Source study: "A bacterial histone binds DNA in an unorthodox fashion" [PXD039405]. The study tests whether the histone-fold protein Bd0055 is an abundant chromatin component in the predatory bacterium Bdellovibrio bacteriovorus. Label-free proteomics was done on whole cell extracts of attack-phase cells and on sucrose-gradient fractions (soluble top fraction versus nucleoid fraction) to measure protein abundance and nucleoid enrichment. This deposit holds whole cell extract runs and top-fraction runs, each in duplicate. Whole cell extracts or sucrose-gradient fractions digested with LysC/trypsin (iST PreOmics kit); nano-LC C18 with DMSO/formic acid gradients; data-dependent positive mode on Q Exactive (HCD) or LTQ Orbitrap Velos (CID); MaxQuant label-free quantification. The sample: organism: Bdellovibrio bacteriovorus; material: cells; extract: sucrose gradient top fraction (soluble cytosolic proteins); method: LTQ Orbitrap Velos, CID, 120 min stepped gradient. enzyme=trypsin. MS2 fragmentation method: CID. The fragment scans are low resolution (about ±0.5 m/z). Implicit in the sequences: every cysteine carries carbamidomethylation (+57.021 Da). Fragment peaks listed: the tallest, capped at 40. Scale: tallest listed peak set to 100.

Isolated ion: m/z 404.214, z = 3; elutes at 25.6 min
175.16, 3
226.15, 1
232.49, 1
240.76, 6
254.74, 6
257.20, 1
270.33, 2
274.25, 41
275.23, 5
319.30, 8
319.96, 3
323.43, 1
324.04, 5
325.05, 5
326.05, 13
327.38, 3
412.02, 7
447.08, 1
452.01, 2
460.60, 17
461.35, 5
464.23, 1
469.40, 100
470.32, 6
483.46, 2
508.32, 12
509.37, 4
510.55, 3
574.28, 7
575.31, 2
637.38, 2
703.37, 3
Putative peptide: RLTHENADVR
Est. probability: 0.99
Explained intensity: 73% | Cleavages seen: 4 of 9 | Species: Bdellovibrio bacteriovorus | Precursor neutral mass: 1209.620 Da | Residues whose order the peaks leave open: R1-H4, N6-D8
Explained peaks: 469.40 (b8(2+)), 274.25 (y2), 460.60 (b8-H2O(2+) or b8-NH3(2+)), 508.32 (b4), 319.30 (b5(2+)), 574.28 (y5), 254.74 (b4(2+)), 509.37 (b4+i), 175.16 (y1), 703.37 (y6), 637.38 (b5), 575.31 (y5+i)